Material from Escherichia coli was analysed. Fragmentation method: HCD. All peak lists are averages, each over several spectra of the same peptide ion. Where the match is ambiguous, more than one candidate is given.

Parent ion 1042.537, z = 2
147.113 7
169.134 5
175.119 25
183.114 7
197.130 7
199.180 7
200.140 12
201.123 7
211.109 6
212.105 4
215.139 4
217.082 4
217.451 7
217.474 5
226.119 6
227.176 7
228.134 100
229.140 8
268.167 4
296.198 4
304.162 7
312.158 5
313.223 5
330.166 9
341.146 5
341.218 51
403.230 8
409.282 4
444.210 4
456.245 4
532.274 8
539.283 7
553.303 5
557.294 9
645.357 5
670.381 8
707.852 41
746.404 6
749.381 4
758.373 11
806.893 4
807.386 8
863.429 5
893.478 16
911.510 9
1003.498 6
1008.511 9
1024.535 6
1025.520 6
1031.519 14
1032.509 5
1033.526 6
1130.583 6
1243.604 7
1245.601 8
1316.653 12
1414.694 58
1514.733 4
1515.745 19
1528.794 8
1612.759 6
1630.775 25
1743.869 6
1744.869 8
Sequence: INIIDTPG(ox)HVDFTIEVER
Reliability: 99%
Lower-ranked matches: none
Mods: oxidation on G8
Formula: C92H146N24O31
Calculated mass: 2083.0586 Da
Organism: Escherichia coli
Residues the ladder does not order: I1-N2, P7-V10
Ions assigned: y1 +R (175.119), y2 +E (304.162), y3 +V (403.230), y4 +E (532.274), y5 +I (645.357), y6 +T (746.404), y7 +F (893.478), y8 +D (1008.511), y12 (1414.694), y12^2 (707.852), y13 +T (1515.745), y13^2 (758.373), y14 +D (1630.775), y15 +I (1743.869), b2 +IN (228.134), b3 +I (341.218), b6 +IDT (670.381), y14-H2O (1612.759), y14-H2O^2 (806.893), y14-NH3^2 (807.386), y15-H2O^2 (863.429), b2-NH3 (211.109), a2 (200.140), a3 (313.223), precursor-H2O^2 (1033.526), internal TI-H2O (197.130), internal II-CO (199.180), internal TI (215.139), internal DT (217.082), internal II (227.176), internal IDT-H2O (312.158), internal IDT (330.166), internal NIID (456.245), b2 M+1 (229.140), y15 M+1 (1744.869)